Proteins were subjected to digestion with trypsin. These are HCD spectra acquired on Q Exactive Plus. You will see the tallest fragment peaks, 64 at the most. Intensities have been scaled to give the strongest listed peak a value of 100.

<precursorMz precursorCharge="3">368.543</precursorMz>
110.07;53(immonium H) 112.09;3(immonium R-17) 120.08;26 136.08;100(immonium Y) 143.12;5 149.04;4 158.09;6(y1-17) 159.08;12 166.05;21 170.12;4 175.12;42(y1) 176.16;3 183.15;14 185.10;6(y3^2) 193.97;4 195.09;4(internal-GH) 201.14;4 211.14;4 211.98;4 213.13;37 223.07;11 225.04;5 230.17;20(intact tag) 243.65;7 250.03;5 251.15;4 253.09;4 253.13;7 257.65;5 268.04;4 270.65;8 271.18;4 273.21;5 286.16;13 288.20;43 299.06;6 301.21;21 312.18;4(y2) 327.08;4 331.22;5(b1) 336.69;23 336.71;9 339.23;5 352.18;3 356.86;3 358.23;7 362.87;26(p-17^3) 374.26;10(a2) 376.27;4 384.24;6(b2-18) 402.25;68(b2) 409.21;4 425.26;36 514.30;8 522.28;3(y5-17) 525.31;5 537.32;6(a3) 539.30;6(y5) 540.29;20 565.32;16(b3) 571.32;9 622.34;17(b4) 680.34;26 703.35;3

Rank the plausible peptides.
(tmt)-TAYGIGHR
Certainty: near certain, 99%
Apparently also in the isolation window: (tmt)-ATYDHLR [z=3] - y2 288.20, y3 425.26, y4 540.29, b4 680.34, y5 703.35